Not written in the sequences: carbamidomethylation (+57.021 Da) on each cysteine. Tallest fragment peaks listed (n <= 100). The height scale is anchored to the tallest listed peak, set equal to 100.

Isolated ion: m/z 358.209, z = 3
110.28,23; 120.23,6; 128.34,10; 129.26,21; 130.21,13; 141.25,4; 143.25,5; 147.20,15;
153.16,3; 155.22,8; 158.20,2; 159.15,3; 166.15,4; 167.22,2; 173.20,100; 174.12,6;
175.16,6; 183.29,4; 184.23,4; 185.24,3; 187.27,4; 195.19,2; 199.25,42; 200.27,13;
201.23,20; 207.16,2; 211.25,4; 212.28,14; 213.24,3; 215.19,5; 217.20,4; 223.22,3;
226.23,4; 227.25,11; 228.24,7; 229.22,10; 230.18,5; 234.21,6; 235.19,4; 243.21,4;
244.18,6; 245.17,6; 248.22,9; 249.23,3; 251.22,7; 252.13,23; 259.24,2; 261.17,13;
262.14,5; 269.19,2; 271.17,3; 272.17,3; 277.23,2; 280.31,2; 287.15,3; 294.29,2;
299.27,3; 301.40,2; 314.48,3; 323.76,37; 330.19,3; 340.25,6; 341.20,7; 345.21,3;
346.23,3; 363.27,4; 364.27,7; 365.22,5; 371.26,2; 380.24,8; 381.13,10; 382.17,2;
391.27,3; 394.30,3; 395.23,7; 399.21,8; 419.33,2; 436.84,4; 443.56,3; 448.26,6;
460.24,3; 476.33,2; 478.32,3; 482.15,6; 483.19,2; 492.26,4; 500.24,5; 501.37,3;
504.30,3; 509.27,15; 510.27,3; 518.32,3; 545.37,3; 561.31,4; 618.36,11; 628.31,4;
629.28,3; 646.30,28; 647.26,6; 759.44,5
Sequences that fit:
1) SILIHNFTK: 99%
Chemical formula: C50H81N13O13
Calculated mass: 1071.6077 Da
Protein match: Uncharacterized protein (SPN3US_0162, G5DEQ5)
Location: 3-11
Neutral mass: 1071.605 Da
Marked peaks: y1 (147.20), a2 (173.20), b2 (201.23), y2 (248.22), y5++ (323.76), y6++ (380.24), y3 (395.23), y4 (509.27), y4 13C (510.27), y5 (646.30), y5 13C (647.26), y6 (759.44)

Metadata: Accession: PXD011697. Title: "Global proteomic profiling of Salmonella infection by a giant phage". Material from Salmonella phage SPN3US was analysed. Sample conditions: material: cells; medium: M9CA medium with glucose. Proteolytic enzyme: trypsin. Note that the instrument was Orbitrap Fusion Lumos. Fragment m/z values are accurate only to about 0.5.